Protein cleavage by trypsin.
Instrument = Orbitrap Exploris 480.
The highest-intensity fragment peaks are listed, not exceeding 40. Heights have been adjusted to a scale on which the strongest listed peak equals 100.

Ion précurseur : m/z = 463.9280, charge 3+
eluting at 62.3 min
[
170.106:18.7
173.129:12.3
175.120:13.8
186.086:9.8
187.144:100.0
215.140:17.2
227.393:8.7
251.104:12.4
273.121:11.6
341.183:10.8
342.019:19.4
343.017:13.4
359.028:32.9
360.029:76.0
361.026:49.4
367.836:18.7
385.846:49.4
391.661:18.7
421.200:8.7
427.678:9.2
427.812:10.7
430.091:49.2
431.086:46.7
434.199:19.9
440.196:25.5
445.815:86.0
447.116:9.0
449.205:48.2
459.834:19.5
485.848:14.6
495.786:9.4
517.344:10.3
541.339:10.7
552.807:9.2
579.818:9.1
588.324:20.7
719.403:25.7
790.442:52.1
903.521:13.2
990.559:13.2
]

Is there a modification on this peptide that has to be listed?
No modifications to list.

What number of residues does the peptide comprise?
It has 13 residues.

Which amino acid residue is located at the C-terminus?
Arginine, i.e. R.

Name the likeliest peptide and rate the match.
TLANSLASDKITR
Confidence: 0.99

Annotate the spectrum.
- 187.144: a_2
- 790.442: y_7
- 719.403: y_6
- 588.324: y_11++
- 215.140: b_2
- 175.120: y_1
- 990.559: y_9
- 903.521: y_8
- 273.121: internal-ANS
- 517.344: y_4
- 495.786: y_9++
- 552.807: y_10++
- 579.818: y_11-NH3++

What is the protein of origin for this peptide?
Homoserine dehydrogenase (hom, A0A0H2ZNU7), residues 142 to 154.